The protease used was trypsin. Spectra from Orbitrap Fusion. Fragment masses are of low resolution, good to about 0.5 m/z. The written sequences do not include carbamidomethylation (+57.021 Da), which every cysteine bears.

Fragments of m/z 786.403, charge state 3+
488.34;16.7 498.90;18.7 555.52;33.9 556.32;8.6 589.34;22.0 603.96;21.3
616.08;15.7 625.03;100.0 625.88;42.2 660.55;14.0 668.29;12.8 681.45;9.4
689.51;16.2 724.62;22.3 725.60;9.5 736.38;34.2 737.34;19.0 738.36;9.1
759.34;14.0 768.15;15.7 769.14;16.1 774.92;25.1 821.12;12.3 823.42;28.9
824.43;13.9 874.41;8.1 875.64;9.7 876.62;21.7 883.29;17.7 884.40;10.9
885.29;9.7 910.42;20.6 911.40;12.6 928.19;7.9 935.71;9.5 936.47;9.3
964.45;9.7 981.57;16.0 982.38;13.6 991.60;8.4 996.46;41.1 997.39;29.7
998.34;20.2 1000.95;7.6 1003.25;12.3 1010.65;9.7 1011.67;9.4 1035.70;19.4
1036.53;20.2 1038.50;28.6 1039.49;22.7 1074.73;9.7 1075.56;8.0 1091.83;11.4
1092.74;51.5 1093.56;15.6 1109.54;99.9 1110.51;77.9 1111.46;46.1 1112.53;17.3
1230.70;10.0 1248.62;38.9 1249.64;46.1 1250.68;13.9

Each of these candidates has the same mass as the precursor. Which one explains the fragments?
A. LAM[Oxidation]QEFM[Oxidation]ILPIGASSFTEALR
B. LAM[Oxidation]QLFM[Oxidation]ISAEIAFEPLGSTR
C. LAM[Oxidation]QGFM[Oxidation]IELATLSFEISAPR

The answer is A.

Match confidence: 99%
Peak assignments: 488.34 is y(4)+; 589.34 is y(5)+; 603.96 is b(10)++; 625.03 is y(12)++; 660.55 is b(11)++; 681.45 is y(13)++; 724.62 is b(13)++; 736.38 is y(6)+; 737.34 is y(6)+ isotope; 768.15 is b(14)++; 823.42 is y(7)+; 824.43 is y(7)+ isotope; 883.29 is b(7)+; 884.40 is b(7)+ isotope; 910.42 is y(8)+; 911.40 is y(8)+ isotope; 935.71 is b(17)++; 964.45 is y(9)-NH3+; 981.57 is y(9)+; 996.46 is b(8)+; 997.39 is b(8)+ isotope; 1035.70 is b(19)++; 1038.50 is y(10)+; 1039.49 is y(10)+ isotope; 1109.54 is b(9)+; 1110.51 is b(9)+ isotope; 1248.62 is y(12)+